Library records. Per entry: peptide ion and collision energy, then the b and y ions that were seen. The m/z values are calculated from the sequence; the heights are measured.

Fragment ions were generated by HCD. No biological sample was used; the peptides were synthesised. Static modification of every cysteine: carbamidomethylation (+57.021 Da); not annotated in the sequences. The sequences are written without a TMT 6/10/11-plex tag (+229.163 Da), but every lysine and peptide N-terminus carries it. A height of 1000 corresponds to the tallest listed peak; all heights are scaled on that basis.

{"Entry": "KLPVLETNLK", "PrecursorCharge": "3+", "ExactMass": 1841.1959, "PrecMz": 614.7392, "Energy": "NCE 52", "ions": [[294.218,1000,"b1++"],[302.205,10,"y3++"],[350.760,850,"b2++"],[376.276,600,"y1+"],[399.286,250,"b3++"],[448.820,370,"b4++"],[489.360,220,"y2+"],[505.362,110,"b5++"],[569.884,60,"b6++"],[587.428,520,"b1+"],[603.403,100,"y3+"],[700.512,130,"b2+"],[704.450,90,"y4+"],[833.493,40,"y5+"],[896.633,50,"b4+"],[946.577,20,"y6+"],[1009.717,10,"b5+"]]}

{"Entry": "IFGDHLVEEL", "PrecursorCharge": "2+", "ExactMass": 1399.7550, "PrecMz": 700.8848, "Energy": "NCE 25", "ions": [[132.102,30,"y1+"],[261.145,40,"y2+"],[343.254,20,"b1+"],[390.187,60,"y3+"],[400.219,280,"b5++"],[456.761,550,"b6++"],[489.255,50,"y4+"],[506.295,570,"b7++"],[570.816,760,"b8++"],[602.340,20,"y5+"],[635.337,1000,"b9++"],[662.371,60,"b4+"],[739.398,20,"y6+"],[799.430,110,"b5+"],[912.514,110,"b6+"],[1011.582,110,"b7+"],[1140.625,20,"b8+"]]}

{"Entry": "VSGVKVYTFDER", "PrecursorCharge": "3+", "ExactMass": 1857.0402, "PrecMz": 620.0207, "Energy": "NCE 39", "ions": [[175.119,410,"y1+"],[304.162,1000,"y2+"],[329.239,150,"b1+"],[416.271,40,"b2+"],[419.188,30,"y3+"],[465.313,210,"b5++"],[473.292,70,"b3+"],[514.847,160,"b6++"],[566.257,30,"y4+"],[572.361,60,"b4+"],[596.379,130,"b7++"],[643.851,20,"y8++"],[646.903,120,"b8++"],[667.305,30,"y5+"],[720.437,20,"b9++"],[721.896,30,"y10++"],[765.412,100,"y11++"],[777.950,370,"b10++"],[830.368,50,"y6+"],[842.472,50,"b11++"],[929.436,30,"y7+"]]}

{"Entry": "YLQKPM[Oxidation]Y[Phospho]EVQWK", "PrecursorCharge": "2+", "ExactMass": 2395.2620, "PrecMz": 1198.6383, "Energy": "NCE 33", "ions": [[376.276,650,"y1+"],[393.234,300,"b1+"],[506.318,300,"b2+"],[562.355,680,"y2+"],[634.376,400,"b3+"],[690.414,300,"y3+"],[789.482,190,"y4+"],[804.401,50,"b8++"],[853.935,30,"b9++"],[881.954,80,"y9++"],[917.964,70,"b10++"],[918.525,90,"y5+"],[991.634,1000,"b4+"],[1002.525,100,"y11++"],[1011.004,40,"b11++"],[1161.554,40,"y6+"],[1405.642,160,"y8+"]]}

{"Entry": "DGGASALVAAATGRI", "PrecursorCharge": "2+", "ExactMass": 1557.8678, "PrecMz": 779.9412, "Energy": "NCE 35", "ions": [[288.203,40,"y2+"],[345.197,850,"b1+"],[402.219,200,"b2+"],[446.272,110,"y4+"],[459.240,210,"b3+"],[517.309,100,"y5+"],[530.277,300,"b4+"],[588.346,170,"y6+"],[617.309,310,"b5+"],[659.383,320,"y7+"],[688.346,730,"b6+"],[714.394,710,"b14++"],[758.452,430,"y8+"],[801.430,1000,"b7+"],[871.536,150,"y9+"],[900.499,540,"b8+"],[942.573,170,"y10+"],[971.536,350,"b9+"],[1029.605,250,"y11+"],[1042.573,260,"b10+"],[1100.642,80,"y12+"],[1113.610,130,"b11+"],[1157.664,140,"y13+"],[1214.685,690,"y14+"]]}

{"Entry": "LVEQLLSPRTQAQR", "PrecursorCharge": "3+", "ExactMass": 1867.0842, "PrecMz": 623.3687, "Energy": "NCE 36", "ions": [[175.119,700,"y1+"],[303.178,30,"y2+"],[343.254,310,"b1+"],[374.215,60,"y3+"],[428.741,160,"y7++"],[442.323,300,"b2+"],[472.257,80,"y8++"],[502.273,60,"y4+"],[528.799,50,"y9++"],[571.365,510,"b3+"],[585.341,60,"y10++"],[603.321,210,"y5+"],[633.393,80,"b9++"],[649.370,390,"y11++"],[683.916,20,"b10++"],[699.424,1000,"b4+"],[713.892,220,"y12++"],[747.946,170,"b11++"],[763.426,540,"y13++"],[783.464,210,"b12++"],[812.508,750,"b5+"],[847.494,620,"b13++"],[925.592,160,"b6+"],[943.507,40,"y8+"],[1012.624,140,"b7+"],[1056.591,20,"y9+"],[1169.675,10,"y10+"]]}

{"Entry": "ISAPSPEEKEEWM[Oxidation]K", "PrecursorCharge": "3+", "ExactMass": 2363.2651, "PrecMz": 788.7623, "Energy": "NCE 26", "ions": [[343.254,875,"b1+"],[376.276,250,"y1+"],[430.286,375,"b2+"],[501.323,875,"b3+"],[662.870,375,"y6++"],[685.408,250,"b5+"],[699.406,375,"b9++"],[709.390,250,"y3+"],[727.392,375,"y7++"],[763.927,500,"b10++"],[828.448,750,"b11++"],[838.433,125,"y4+"],[840.439,375,"y9++"],[911.504,250,"b7+"],[921.488,125,"b12++"],[932.482,1000,"y11++"],[968.000,250,"y12++"],[995.006,125,"b13++"],[1011.516,875,"y13++"],[1040.546,125,"b8+"]]}